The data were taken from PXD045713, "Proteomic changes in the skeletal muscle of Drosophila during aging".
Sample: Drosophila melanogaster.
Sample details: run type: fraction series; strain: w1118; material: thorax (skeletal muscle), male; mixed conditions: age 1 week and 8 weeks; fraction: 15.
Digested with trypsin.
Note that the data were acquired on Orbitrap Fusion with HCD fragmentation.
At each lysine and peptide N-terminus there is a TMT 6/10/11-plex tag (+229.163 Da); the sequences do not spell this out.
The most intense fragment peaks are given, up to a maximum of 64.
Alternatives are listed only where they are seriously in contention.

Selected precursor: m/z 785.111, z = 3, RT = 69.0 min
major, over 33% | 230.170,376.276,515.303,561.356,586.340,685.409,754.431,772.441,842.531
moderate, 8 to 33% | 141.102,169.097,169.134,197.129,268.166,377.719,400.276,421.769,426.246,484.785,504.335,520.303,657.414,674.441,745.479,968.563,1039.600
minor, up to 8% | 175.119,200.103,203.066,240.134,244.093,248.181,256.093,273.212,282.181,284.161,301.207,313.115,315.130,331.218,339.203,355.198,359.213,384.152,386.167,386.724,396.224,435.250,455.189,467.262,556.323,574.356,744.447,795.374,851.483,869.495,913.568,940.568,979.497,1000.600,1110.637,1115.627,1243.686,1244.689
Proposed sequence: AVDAVSPVAAGADSAPAIGQK, 99%
PTMs: only the fixed ones | Elemental formula: C97[13C]8H175N25[15N]2O33 | Monoisotopic mass: 2352.3055 Da | Share of listed intensity explained: 87% | Bond coverage: 19 of 20 | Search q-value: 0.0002 | From protein: Amun, isoform A (Amun, Q9VYV4) | Position in protein: 497-517 | Protein's organism: Drosophila melanogaster | Precursor neutral mass: 2352.311 Da | Order not shown by the fragments: G11-A12
Identified fragments: {"141.102": "AP-CO internal", "169.097": "AP internal", "169.134": "PV-CO internal", "197.129": "PV internal", "200.103": "AAG internal", "203.066": "DS internal", "230.170": "tag ion", "240.134": "APA internal", "244.093": "GAD internal", "268.166": "PVA internal", "273.212": "a1", "282.181": "PAI internal", "284.161": "VSP internal", "301.207": "b1", "315.130": "AGAD internal", "339.203": "PVAA internal", "355.198": "AVSP internal", "376.276": "y1", "396.224": "PVAAG internal", "400.276": "b2", "421.769": "y6++", "467.262": "PAIGQ internal", "504.335": "y2", "515.303": "b3", "561.356": "y3", "586.340": "b4", "657.414": "y4-NH3", "674.441": "y4", "685.409": "b5", "744.447": "a6", "745.479": "y5", "754.431": "b6-H2O", "772.441": "b6", "842.531": "y6", "851.483": "b7-H2O", "869.495": "b7", "913.568": "y7", "940.568": "a8", "968.563": "b8", "1000.600": "y8", "1039.600": "b9", "1110.637": "b10", "1115.627": "y9", "1243.686": "y11", "1244.689": "y11 M+1"}